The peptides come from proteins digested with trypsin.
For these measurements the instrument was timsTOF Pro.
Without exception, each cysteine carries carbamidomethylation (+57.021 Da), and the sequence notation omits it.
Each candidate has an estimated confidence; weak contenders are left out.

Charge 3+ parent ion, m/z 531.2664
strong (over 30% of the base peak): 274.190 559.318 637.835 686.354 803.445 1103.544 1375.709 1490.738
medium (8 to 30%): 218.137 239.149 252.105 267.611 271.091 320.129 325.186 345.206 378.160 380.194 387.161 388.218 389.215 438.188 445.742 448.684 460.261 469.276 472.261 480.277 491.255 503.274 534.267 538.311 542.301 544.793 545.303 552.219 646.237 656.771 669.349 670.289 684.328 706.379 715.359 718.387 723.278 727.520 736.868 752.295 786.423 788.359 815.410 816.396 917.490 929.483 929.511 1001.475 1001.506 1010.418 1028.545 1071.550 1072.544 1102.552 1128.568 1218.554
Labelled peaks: 274.190 = y2 | 389.215 = y3 | 460.261 = y4 | 559.318 = y5 | 706.379 = y6 | 803.445 = y7 | 480.277 = y8++ | 544.793 = y9++ | 637.835 = y10++ | 1375.709 = y11 | 1490.738 = y12 | 542.301 = y5-NH3 | 786.423 = y7-NH3 | 1071.550 = y9-NH3 | 736.868 = y12-H2O++ | 1072.544 = y9-NH3 M+1
Proposed peptide: TDTWERPFVADVR
ID confidence: firm, 99%
Next best: nothing close
PTMs: none; Monoisotopic mass: 1590.7791 Da; Precursor mass error: -1.1 ppm; Share of listed intensity explained: 44%; Cleavages seen: 11 of 12; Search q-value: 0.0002; Source protein: Complement factor H-like (LOC115170075, A0A674CVR4); Location: 372-384; Stretches of unproven order: V12-R13